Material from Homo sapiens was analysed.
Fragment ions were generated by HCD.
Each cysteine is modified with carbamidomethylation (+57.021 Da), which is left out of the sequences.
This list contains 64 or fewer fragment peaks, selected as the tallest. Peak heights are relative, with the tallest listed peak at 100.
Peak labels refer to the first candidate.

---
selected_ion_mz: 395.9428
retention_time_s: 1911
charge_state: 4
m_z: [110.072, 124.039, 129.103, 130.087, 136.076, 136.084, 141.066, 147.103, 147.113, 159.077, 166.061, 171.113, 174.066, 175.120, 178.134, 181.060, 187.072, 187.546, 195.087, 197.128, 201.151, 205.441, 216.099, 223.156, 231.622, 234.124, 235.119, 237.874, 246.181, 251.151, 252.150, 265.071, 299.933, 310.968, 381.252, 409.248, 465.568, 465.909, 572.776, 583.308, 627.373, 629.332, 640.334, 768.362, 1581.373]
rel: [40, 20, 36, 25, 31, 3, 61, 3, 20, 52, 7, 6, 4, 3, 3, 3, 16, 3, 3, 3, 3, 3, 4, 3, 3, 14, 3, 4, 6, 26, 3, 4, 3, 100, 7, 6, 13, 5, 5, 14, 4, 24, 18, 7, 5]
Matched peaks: 147.113 [y1]; 246.181 [y2]; 409.248 [y3]; 629.332 [y5]; 572.776 [y9++]; 465.568 [y11+++]; 187.072 [b2]; 129.103 [y1-H2O]; 130.087 [y1-NH3]; 159.077 [a2]; 110.072 [immonium H]; 136.076 [immonium Y]
Candidate sequences:
1. GELHSQYHGYYVK | 0.99
Elemental formula: C73H101N19O21 | Theoretical neutral mass: 1579.7419 Da | Backbone bonds with an ion: 6 of 12 | Protein: Junctophilin-1 (JPH1, Q9HDC5) | Protein positions: 544-556 | Taxon: Homo sapiens